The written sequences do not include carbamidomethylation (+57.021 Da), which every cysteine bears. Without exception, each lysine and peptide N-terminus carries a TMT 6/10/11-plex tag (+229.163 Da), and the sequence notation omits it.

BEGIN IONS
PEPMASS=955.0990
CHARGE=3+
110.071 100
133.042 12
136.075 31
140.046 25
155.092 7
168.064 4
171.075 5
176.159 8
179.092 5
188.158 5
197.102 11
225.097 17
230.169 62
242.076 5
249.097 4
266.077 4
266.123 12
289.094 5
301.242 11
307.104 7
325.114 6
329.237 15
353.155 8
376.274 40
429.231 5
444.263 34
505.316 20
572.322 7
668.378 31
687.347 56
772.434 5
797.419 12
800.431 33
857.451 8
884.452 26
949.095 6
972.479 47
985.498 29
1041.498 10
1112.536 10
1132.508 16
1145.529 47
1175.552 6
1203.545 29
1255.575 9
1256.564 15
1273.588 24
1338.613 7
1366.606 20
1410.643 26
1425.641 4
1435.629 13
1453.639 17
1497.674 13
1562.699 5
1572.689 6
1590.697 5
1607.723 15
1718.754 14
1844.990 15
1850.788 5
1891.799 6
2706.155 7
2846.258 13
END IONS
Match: VDQDIGDCAYSHQCTSEYEK
Match confidence: almost certain, 99%
Modified residues: only the fixed ones | Theoretical neutral mass: 2862.2842 Da | Precursor error: -3.2 ppm | Share of listed intensity explained: 85% | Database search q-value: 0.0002 | Protein: Uncharacterized protein (NEMVEDRAFT_v1g210724, A7SDT8) | Taxon: Nematostella vectensis | Precursor neutral mass: 2862.275 Da | Stretches of unproven order: none
Assignments:
imm(H)	110.071
imm(C(cam))	133.042
imm(Y)	136.075
SH-28 internal	197.102
SH internal	225.097
intact tag	230.169
HQ internal	266.123
QC internal	289.094
a(1)	301.242
b(1)	329.237
SHQ internal	353.155
y(1)	376.274
b(2)	444.263
y(2)	505.316
b(3)	572.322
y(3)	668.378
b(4)	687.347
a(5)	772.434
y(4)	797.419
b(5)	800.431
b(6)	857.451
y(5)	884.452
prec-18^3	949.095
b(7)	972.479
y(6)	985.498
b(8)	1132.508
y(7)	1145.529
a(9)	1175.552
b(9)	1203.545
y(8)-18	1255.575
y(8)-17	1256.564
y(8)	1273.588
a(10)	1338.613
b(10)	1366.606
y(9)	1410.643
a(11)	1425.641
b(11)-18	1435.629
b(11)	1453.639
y(10)	1497.674
a(12)	1562.699
b(12)-18	1572.689
b(12)	1590.697
b(13)	1718.754
y(13)	1891.799

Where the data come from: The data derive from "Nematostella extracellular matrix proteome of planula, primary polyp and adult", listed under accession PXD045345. Sample species: Nematostella vectensis. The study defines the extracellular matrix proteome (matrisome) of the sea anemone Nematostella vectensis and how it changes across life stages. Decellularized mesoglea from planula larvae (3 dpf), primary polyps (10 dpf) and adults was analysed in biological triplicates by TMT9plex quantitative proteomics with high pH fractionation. Conditions of this sample: material: decellularized mesoglea (extracellular matrix). The peptides come from proteins digested with trypsin. Spectra were acquired on Q Exactive.